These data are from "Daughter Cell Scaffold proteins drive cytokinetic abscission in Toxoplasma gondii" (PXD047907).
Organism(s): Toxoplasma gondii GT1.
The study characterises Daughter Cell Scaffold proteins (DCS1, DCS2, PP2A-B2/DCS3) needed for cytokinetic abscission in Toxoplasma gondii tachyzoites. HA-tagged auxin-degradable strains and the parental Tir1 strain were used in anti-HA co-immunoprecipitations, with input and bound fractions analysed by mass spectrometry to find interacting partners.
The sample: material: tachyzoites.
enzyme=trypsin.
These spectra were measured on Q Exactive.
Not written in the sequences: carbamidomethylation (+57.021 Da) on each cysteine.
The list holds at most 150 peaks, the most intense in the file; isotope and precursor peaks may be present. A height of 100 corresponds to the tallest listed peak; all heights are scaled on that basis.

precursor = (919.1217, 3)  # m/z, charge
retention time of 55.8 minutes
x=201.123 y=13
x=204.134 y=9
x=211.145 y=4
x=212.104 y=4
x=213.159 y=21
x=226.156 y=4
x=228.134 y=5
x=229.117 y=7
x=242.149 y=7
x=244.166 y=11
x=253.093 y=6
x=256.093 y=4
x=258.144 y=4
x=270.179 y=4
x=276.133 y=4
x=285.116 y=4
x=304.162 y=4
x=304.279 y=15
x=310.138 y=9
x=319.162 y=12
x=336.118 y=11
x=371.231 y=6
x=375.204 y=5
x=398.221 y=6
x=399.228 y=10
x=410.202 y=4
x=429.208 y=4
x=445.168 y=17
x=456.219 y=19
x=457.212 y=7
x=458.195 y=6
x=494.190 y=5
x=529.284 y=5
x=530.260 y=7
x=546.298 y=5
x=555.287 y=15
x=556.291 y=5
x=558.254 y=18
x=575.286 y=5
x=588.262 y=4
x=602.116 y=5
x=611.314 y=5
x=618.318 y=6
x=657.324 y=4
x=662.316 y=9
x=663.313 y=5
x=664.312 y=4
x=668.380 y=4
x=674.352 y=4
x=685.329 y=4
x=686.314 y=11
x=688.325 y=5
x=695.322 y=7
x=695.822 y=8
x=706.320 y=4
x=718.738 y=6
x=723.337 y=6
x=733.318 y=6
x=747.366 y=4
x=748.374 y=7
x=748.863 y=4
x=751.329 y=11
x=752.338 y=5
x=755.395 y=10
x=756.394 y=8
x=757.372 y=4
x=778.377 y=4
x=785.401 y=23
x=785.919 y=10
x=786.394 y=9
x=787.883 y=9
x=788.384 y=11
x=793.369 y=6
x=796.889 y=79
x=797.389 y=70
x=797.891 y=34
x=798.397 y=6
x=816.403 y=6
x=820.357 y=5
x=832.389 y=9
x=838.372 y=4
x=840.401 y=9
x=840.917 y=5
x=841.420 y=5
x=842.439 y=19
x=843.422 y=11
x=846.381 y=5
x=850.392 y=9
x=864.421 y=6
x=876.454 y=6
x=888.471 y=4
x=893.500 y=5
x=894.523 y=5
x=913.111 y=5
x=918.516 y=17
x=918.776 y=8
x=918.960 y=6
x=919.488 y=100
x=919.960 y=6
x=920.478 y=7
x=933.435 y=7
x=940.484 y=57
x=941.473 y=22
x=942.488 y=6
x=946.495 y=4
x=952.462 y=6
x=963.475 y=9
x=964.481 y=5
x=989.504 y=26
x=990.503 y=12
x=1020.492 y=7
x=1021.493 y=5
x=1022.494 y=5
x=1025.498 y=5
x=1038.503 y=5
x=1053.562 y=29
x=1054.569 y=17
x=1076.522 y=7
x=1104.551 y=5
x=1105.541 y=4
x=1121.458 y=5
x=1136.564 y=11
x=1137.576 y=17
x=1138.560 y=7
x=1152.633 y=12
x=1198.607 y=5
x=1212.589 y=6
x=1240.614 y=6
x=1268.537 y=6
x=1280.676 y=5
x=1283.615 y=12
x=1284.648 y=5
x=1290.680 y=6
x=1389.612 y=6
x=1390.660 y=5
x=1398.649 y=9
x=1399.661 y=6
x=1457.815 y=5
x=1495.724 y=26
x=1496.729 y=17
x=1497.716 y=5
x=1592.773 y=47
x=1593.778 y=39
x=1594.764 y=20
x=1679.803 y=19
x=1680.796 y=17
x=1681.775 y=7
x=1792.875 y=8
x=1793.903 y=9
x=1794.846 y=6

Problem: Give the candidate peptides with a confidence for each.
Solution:
* LVYGDSASGILSPPDFFFSSIVHDGK, probability 0.99

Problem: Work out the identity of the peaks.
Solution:
y14^2 796.889
y14^2 isotope 797.389
y14 1592.773
y14 isotope 1593.778
y14^2 2nd isotope 797.891
y13 1495.724
y9 989.504
b2 213.159
y4 456.219
y8 842.439
y15 1679.803
y15 isotope 1680.796
y13 isotope 1496.729
y5 555.287
LS internal 201.123
y3 319.162
y9 isotope 990.503
YGD internal 336.118
y14-NH3^2 788.384
y10 1136.564
y7 755.395
b9-H2O 832.389
y14-H2O^2 787.883
y15^2 840.401
b10 963.475
PPD internal 310.138
y2 204.134
b9 850.392
y12 1398.649
y7 isotope 756.394
y16 1792.875
b5-H2O 530.260
y14^2 3rd isotope 798.397
HD internal 253.093
y12 isotope 1399.661
b8 793.369
SGIL internal 371.231
y21^2 1104.551
b10 isotope 964.481
y5 isotope 556.291
precursor-H2O^3 913.111
b7-H2O 688.325
SGI internal 258.144

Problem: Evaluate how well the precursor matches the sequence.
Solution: The calculated m/z comes out at 919.1253, for an error of -3.9 ppm.